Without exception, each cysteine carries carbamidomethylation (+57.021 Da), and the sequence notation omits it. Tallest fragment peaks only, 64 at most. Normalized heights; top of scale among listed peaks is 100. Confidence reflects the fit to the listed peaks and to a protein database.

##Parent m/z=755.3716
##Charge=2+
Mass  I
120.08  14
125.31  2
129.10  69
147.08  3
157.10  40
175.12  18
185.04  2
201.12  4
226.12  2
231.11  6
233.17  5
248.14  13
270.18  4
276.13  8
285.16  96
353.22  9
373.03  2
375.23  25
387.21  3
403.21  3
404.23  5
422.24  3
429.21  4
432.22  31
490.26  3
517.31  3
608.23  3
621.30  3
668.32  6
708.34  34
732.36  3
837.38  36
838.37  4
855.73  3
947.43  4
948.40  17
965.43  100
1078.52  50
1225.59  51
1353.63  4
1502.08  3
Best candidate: GVQFIQESMDSIR
Confidence in the match: confident
Next best: none
PTMs: none
Molecular formula: C64H104N18O22S
Error: -0.5 ppm
Intensity explained: 90%
Source protein: Elongation factor 2 (fusA, A0A060HQK7)
Residues: 582-594
Protein's organism: Nitrososphaera viennensis
Measured neutral mass: 1508.729 Da
Residues whose order the peaks leave open: G1-V2, S11-I12
Ions assigned: 175.12 y1, 375.23 y3, 490.26 y4, 621.30 y5, 708.34 y6, 837.38 y7, 965.43 y8, 1078.52 y9, 1225.59 y10, 1353.63 y11, 157.10 b2, 285.16 b3, 432.22 b4, 947.43 y8-H2O, 948.40 y8-NH3, 668.32 y11-H2O++, 129.10 a2, 404.23 a4, 201.12 internal SI, 248.14 internal QF-CO, 276.13 internal QF, 120.08 immonium F

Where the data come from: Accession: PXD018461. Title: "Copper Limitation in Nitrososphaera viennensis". The sample material stems from Nitrososphaera viennensis EN76. Digest: trypsin. Instrument of acquisition: Q Exactive Plus. Processing: isotope clusters collapsed and converted to charge 1; other peaks left as measured.